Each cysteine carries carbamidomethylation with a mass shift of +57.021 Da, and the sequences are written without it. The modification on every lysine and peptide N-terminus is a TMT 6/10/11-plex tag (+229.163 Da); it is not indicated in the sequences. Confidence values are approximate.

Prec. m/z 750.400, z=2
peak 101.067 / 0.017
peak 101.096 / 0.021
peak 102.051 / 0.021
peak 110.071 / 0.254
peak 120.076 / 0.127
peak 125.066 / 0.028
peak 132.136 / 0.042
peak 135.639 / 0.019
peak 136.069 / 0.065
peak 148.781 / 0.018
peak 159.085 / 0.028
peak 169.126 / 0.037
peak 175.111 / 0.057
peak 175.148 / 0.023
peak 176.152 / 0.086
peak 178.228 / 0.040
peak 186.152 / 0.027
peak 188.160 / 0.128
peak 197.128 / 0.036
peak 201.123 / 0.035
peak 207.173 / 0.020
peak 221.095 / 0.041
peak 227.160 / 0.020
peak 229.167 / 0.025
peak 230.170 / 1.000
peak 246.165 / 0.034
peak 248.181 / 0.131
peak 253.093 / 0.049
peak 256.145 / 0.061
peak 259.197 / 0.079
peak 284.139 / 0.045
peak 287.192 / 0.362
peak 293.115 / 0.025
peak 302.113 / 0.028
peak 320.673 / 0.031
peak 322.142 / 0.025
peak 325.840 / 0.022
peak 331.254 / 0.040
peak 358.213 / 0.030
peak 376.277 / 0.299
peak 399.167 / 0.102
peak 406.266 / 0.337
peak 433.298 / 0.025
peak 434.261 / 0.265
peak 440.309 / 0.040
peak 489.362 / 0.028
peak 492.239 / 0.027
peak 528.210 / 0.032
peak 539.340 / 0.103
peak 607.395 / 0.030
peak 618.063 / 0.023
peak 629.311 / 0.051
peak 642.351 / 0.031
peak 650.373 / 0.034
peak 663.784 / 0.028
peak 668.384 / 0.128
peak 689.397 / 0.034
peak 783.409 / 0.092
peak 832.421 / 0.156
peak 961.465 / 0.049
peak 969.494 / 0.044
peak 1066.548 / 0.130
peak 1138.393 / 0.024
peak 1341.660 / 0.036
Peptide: GFPWDEYK [0.99]
Modifications: only the fixed ones | Molecular formula: C67[13C]8H104N12[15N]2O18 | Explained intensity: 60% | Order not shown by the fragments: none
Labelled peaks: 376.28 (y1); 539.34 (y2); 668.38 (y3); 783.41 (y4); 969.49 (y5); 1066.55 (y6); 287.19 (b1); 434.26 (b2); 832.42 (b5); 961.47 (b6); 650.37 (y3-H2O); 259.20 (a1); 406.27 (a2); 399.17 (internal PWD); 528.21 (internal PWDE); 230.17 (tag ion)

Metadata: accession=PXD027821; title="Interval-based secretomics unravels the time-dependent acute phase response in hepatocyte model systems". Sampled organism(s): Homo sapiens. Conditions of this sample: material: secretome (cell culture supernatant). The digesting enzyme was trypsin. Measured on Q Exactive.